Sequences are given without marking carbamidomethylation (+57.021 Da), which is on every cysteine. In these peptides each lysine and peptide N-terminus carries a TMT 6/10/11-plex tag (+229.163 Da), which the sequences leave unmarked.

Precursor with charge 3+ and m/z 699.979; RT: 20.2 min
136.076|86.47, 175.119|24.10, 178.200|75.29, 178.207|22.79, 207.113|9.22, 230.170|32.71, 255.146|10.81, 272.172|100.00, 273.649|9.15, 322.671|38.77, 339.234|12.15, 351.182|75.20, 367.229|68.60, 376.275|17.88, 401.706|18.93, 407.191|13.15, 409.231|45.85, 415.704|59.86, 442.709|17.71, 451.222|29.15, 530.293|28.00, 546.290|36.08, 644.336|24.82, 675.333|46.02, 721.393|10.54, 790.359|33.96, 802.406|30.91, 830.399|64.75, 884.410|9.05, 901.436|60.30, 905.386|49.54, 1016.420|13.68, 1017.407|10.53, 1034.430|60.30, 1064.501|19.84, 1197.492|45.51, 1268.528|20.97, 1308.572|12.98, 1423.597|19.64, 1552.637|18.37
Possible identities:
1. HYNGEAYEDDEHHPR 0.99
Modified residues: only the fixed ones; Monoisotopic mass: 2096.9139 Da; Explained intensity: 89%; Source protein: DnaJ homolog subfamily A member 1 (Dnaja1, P63037); Position in protein: 375-389; Organism: Mus musculus; Measured neutral mass: 2096.915 Da; Order taken from the database: none
Ion assignments: 136.076 (Y immonium) | 175.119 (y1+) | 230.170 (whole tag) | 255.146 (y2-NH3+) | 272.172 (y2+) | 273.649 (y4++) | 322.671 (b3++) | 339.234 (a1+) | 351.182 (b4++) | 367.229 (b1+) | 407.191 (b5-NH3++) | 409.231 (y3+) | 415.704 (b5++) | 442.709 (b6-NH3++) | 451.222 (b6++) | 530.293 (b2+) | 546.290 (y4+) | 644.336 (b3+) | 675.333 (y5+) | 790.359 (y6+) | 802.406 (a5+) | 830.399 (b5+) | 884.410 (b6-NH3+) | 901.436 (b6+) | 905.386 (y7+) | 1016.420 (y8-H2O+) | 1017.407 (y8-NH3+) | 1034.430 (y8+) | 1064.501 (b7+) | 1197.492 (y9+) | 1268.528 (y10+) | 1308.572 (b9+) | 1423.597 (b10+) | 1552.637 (b11+)

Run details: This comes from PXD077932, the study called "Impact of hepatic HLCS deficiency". This sample is of Mus musculus origin. Sample conditions: run type: fraction series; material: liver; genotype: Hlcs floxed; time: 24 h fasted; tmt mix: eGFP-injected control and iCre-injected Hlcs liver knockout; fraction: 18. Proteins were proteolysed with trypsin. Acquisition details: instrument Orbitrap Fusion Lumos, fragmentation HCD.